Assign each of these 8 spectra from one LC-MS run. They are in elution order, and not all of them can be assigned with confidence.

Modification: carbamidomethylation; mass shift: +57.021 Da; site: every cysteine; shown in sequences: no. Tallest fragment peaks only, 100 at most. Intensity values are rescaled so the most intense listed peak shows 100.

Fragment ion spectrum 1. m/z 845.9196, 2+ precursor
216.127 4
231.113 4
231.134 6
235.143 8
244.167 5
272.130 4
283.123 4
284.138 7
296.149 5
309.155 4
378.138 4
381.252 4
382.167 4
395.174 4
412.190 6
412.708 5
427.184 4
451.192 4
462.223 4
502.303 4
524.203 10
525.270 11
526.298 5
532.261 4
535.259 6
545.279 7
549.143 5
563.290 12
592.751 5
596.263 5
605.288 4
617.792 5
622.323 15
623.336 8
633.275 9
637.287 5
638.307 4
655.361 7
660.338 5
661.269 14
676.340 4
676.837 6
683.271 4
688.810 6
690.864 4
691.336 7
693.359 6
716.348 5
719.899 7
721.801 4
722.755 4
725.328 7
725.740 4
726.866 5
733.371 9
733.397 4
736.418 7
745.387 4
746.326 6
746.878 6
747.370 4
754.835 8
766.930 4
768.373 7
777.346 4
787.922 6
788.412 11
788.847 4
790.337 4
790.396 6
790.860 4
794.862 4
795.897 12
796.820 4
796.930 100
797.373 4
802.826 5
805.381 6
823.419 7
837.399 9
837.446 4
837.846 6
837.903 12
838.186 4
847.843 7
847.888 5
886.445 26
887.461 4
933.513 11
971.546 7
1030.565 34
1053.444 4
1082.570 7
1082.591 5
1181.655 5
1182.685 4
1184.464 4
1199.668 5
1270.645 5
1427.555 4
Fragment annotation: y9 at 933.513, y10 at 1030.565, y13++ at 725.328, b4 at 524.203, b5 at 661.269, y5-H2O at 545.279, y7-H2O at 745.387, y13-H3PO4++ at 676.340, b5-H3PO4 at 563.290, b6-H3PO4 at 660.338, prec-H3PO4++ at 796.930, prec-NH3++ at 837.399, y13-H3PO4++ isotope at 676.837, prec-NH3++ isotope at 837.903
Ranked matches:
  IKS[Phospho]DHPGISITDLSK | highly likely
Monoisotopic mass: 1689.8339 Da
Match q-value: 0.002

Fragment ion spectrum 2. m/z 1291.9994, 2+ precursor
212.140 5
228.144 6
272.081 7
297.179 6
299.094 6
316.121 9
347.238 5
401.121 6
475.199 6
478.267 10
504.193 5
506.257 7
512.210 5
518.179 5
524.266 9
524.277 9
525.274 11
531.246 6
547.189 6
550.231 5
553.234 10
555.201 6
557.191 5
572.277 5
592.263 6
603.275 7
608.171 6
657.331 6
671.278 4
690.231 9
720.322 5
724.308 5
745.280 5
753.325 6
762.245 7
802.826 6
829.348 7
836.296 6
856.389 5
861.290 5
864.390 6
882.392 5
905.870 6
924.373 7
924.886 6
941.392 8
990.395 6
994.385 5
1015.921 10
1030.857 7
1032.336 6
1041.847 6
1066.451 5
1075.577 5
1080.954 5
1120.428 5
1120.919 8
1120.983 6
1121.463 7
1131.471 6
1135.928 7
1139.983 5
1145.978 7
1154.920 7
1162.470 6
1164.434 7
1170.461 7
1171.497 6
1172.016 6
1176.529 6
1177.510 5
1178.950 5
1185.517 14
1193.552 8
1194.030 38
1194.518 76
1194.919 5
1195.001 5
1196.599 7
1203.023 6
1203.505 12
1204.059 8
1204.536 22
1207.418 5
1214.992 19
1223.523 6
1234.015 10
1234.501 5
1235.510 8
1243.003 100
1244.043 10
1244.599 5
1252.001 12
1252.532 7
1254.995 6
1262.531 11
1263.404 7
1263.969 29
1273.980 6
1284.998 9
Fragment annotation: y4 at 524.277, y7 at 882.392, b2 at 228.144, b7 at 724.308, y4-H2O at 506.257, y7-H2O at 864.390, y11-H3PO4 at 1223.523, b5-H2O at 592.263, prec-H3PO4++ at 1243.003
Ranked matches:
  RAS[Phospho]SKGGGGYTCQSGS[Phospho]GWDEFTK | less likely
  RAS[Phospho]S[Phospho]KGGGGYTCQSGSGWDEFTK | less likely
  RAS[Phospho]SKGGGGYTCQS[Phospho]GSGWDEFTK | less likely
  RASS[Phospho]KGGGGYTCQSGS[Phospho]GWDEFTK | less likely
Too few site-determining ions to place the modification firmly.

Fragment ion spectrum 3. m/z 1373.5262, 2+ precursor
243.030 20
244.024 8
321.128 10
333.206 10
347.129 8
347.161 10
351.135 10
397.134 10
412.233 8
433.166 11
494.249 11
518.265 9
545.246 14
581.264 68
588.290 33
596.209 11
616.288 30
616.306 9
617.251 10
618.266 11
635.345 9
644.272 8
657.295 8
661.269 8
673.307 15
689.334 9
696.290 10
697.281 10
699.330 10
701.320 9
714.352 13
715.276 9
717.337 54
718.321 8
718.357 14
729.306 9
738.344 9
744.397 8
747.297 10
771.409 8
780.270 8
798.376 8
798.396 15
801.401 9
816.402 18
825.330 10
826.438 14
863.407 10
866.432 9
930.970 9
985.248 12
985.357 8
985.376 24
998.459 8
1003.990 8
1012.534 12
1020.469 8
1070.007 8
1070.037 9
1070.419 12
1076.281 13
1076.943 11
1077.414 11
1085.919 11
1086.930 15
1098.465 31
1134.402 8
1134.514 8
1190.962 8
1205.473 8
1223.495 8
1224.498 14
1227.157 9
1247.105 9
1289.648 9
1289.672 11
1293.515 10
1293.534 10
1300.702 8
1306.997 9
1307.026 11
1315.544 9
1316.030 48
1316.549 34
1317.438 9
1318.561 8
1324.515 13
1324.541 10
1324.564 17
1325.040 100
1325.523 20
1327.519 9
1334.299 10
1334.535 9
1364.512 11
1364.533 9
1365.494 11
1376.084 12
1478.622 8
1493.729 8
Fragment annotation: y3 at 347.161, y5 at 581.264, y6 at 696.290, y7 at 825.330, y8 at 985.376, y9 at 1098.465, y19++ at 1134.402, y20++ at 1190.962, b5 at 616.288, b6 at 717.337, b7 at 816.402, b11 at 1293.515, y21-H3PO4++ at 1223.495, b6-H2O at 699.330, b7-H2O at 798.396, a5 at 588.290, a6 at 689.334, prec-H3PO4++ at 1324.541, prec-H2O++ at 1364.512, internal-MYLH at 545.246
Ranked matches:
  AMYLHTVSDCDTS[Phospho]SICEDSFDGR | less likely
  AMYLHTVSDCDTSS[Phospho]ICEDSFDGR | less likely
  AMYLHTVSDCDT[Phospho]SSICEDSFDGR | less likely
  AMYLHTVS[Phospho]DCDTSSICEDSFDGR | less likely
Too few site-determining ions to place the modification firmly.

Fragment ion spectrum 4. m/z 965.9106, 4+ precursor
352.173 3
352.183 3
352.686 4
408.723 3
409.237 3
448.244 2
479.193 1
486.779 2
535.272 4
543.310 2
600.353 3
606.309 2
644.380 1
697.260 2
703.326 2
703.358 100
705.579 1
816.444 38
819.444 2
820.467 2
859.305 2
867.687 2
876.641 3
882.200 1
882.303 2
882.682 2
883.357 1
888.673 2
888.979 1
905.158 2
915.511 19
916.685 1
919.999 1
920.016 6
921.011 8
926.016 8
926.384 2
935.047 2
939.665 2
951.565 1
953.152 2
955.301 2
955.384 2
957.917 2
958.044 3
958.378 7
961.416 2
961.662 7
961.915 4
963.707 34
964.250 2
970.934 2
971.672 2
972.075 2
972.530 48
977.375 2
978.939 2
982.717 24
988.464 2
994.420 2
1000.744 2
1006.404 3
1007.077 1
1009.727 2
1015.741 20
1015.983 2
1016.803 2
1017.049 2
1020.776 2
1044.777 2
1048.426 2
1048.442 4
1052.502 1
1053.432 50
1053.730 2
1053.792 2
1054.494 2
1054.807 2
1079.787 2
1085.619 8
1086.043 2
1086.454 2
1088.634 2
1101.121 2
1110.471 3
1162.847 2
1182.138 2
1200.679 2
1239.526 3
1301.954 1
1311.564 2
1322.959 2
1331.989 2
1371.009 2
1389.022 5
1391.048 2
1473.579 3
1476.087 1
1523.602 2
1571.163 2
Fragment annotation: y4 at 448.244, y5 at 535.272, y6 at 606.309, y7 at 703.358, y7++ at 352.183, y8 at 816.444, y8++ at 408.723, y9 at 915.511, y10 at 972.530, y10++ at 486.779, y11 at 1085.619, y11++ at 543.310, b4 at 479.193, b23+++ at 859.305, b24++ at 1331.989, b25+++ at 926.016, b26+++ at 963.707, b27++ at 1473.579, b27+++ at 982.717, b28+++ at 1015.741, b29+++ at 1053.432, y21-NH3++ at 1052.502, b24-H2O++ at 1322.959, b29-NH3++ at 1571.163, prec-H2O++++ at 961.416, prec-NH3++++ at 961.662, prec-NH3++++ isotope at 961.915
Ranked matches:
  EDPHGTRTSDDT[Phospho]PNHGCEDASDTSLLGVLPASEATK | less likely
  EDPHGTRTSDDTPNHGCEDAS[Phospho]DTSLLGVLPASEATK | less likely
  EDPHGTRTSDDTPNHGCEDASDTS[Phospho]LLGVLPASEATK | less likely
  EDPHGTRTS[Phospho]DDTPNHGCEDASDTSLLGVLPASEATK | less likely
Too few site-determining ions to place the modification firmly.

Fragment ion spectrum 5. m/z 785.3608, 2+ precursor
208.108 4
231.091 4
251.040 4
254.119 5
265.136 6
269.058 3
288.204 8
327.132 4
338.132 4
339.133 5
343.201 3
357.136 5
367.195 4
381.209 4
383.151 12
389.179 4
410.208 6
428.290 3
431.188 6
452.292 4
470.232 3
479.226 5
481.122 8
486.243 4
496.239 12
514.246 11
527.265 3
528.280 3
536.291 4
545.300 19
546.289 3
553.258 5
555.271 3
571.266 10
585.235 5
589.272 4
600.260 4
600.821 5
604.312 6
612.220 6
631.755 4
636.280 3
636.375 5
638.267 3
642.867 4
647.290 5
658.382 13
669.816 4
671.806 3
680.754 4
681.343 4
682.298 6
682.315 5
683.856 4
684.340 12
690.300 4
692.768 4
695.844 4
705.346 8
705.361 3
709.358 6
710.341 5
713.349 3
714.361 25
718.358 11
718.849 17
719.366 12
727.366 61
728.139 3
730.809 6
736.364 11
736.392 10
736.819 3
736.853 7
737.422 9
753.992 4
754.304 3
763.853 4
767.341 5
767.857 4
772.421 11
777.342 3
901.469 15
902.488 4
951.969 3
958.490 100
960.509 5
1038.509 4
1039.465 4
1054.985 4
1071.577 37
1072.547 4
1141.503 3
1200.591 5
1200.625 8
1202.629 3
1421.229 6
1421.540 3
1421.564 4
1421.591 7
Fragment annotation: y2 at 288.204, y4 at 545.300, y5 at 658.382, y6 at 772.421, y7 at 901.469, y8 at 958.490, y9 at 1071.577, y9++ at 536.291, y10 at 1200.625, y10++ at 600.821, b2 at 269.058, b5 at 612.220, y4-NH3 at 528.280, b2-H2O at 251.040, b5-H3PO4 at 514.246, b6-H3PO4 at 571.266, prec-H3PO4++ at 736.364
Ranked matches:
  S[Phospho]TTELGENLQELR | more likely than not
  ST[Phospho]TELGENLQELR | less likely
Too few site-determining ions to place the modification firmly.

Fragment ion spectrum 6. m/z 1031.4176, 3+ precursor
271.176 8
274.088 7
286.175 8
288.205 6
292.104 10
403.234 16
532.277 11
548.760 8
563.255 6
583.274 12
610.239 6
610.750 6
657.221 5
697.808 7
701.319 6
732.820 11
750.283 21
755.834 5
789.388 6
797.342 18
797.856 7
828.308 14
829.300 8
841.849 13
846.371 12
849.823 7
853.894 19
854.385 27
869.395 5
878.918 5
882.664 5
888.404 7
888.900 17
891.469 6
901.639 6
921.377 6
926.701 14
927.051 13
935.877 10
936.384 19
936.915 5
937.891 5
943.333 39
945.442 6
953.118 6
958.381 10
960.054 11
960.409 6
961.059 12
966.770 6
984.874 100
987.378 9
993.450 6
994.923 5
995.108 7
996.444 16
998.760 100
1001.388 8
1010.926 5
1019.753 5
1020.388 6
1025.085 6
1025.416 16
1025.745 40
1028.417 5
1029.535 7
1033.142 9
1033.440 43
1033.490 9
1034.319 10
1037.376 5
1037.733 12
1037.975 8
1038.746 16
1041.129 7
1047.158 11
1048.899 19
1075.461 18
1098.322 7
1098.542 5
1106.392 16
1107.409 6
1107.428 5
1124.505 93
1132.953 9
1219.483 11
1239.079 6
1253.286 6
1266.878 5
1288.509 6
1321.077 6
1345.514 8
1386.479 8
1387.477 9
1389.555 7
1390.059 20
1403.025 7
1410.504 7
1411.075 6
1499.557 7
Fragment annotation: y2 at 288.205, y3 at 403.234, y4 at 532.277, y6 at 828.308, y7 at 943.333, y8 at 1106.392, y9 at 1219.483, y9++ at 610.239, y10 at 1386.479, y11 at 1499.557, y11++ at 750.283, y16++ at 984.874, y17++ at 1020.388, y18++ at 1048.899, y25+++ at 960.054, b9 at 996.444, b11 at 1124.505, b15++ at 732.820, b16++ at 797.342, b17++ at 853.894, b20++ at 1075.461, b21++ at 1132.953, b24++ at 1345.514, b25++ at 1403.025, y2-NH3 at 271.176, y10-H3PO4 at 1288.509, y16-H3PO4++ at 935.877, b18-H3PO4++ at 888.404, prec-H3PO4+++ at 998.760, prec-H2O+++ at 1025.416, prec-NH3+++ at 1025.745, y16-H3PO4++ isotope at 936.384, y10 isotope at 1387.477
Ranked matches:
  DVTPGHNFQGAPGDAELS[Phospho]LYDS[Phospho]EEDIR | highly likely
Monoisotopic mass: 3091.2485 Da
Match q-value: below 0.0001

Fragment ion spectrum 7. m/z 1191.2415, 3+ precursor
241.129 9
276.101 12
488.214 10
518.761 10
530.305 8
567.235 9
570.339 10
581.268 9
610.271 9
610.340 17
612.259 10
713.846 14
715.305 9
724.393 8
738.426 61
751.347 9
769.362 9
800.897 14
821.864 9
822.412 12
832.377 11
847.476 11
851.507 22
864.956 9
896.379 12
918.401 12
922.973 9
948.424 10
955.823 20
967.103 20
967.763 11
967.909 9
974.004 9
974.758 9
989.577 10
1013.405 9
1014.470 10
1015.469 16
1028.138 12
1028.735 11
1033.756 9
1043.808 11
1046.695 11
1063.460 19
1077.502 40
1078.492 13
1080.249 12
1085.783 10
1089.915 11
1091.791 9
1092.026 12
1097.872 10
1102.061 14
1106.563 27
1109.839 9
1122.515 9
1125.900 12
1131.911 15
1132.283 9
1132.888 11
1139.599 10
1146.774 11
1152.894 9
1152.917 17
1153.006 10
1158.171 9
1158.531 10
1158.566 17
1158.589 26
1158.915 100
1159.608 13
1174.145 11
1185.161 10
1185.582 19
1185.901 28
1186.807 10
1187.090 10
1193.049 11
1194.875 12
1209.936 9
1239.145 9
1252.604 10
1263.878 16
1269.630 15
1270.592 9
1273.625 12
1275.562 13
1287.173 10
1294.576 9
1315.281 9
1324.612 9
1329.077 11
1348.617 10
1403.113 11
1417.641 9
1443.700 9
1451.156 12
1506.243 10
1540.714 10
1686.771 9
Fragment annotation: y6 at 570.339, y8 at 738.426, y9 at 851.507, y11++ at 530.305, y22++ at 1102.061, y23++ at 1185.582, y31+++ at 1106.563, b8 at 918.401, b18++ at 1063.460, b25++ at 1417.641, b6-H3PO4 at 610.271, b14-H3PO4++ at 800.897, b18-H3PO4++ at 1014.470, prec-H3PO4+++ at 1158.589, prec-H3PO4+++ isotope at 1158.915
Ranked matches:
  S[Phospho]SPQLDPLRKS[Phospho]PTMEQAVQTASAHLPAPAAVGR | about even
  SS[Phospho]PQLDPLRKS[Phospho]PTMEQAVQTASAHLPAPAAVGR | less likely
  S[Phospho]S[Phospho]PQLDPLRKSPTMEQAVQTASAHLPAPAAVGR | less likely
Too few site-determining ions to place the modification firmly.

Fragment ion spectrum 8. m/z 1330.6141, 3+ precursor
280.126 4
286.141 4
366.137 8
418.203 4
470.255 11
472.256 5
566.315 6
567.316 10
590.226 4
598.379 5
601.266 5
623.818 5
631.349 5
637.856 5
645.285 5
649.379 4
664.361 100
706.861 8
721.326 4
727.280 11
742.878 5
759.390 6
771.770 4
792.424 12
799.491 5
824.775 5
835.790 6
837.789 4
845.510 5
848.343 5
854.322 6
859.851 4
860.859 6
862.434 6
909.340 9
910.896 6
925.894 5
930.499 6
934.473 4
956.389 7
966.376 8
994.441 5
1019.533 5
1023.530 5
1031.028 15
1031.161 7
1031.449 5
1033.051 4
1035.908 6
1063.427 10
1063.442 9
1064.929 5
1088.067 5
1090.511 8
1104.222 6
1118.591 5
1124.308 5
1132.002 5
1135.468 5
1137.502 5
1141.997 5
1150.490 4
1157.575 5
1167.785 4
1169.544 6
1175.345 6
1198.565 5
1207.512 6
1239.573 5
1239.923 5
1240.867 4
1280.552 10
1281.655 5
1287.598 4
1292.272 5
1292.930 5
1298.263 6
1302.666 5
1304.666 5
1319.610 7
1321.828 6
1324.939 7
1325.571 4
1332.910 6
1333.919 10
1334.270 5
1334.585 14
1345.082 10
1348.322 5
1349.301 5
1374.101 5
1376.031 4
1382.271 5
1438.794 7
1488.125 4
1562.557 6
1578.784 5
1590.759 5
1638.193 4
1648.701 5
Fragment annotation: y4 at 470.255, y5 at 567.316, y6 at 664.361, y7 at 792.424, y9 at 1019.533, y12 at 1302.666, y19++ at 1031.028, b5 at 590.226, b6 at 727.280, b19++ at 1063.442, b21++ at 1150.490, b23++ at 1280.552, y13-H2O++ at 706.861, b14-H2O++ at 771.770, b16-H3PO4++ at 859.851, b17-H2O++ at 956.389, prec-NH3+++ at 1324.939
Ranked matches:
  TECQAHPGPSS[Phospho]PCAQQLPVSSLFQGPENLQPPPPEK | more likely than not
  TECQAHPGPS[Phospho]SPCAQQLPVSSLFQGPENLQPPPPEK | less likely
Too few site-determining ions to place the modification firmly.

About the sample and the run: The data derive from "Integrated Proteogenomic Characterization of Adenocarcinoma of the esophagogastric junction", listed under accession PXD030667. organism=Homo sapiens. Proteogenomic study of adenocarcinoma of the esophagogastric junction (AEG), profiling the proteome and phosphoproteome of tumor tissues and paired normal adjacent tissues from 103 untreated patients. Tumor versus normal differences and proteomic subtypes of tumors were examined. Digestion enzyme: trypsin. These spectra were measured on autoflex.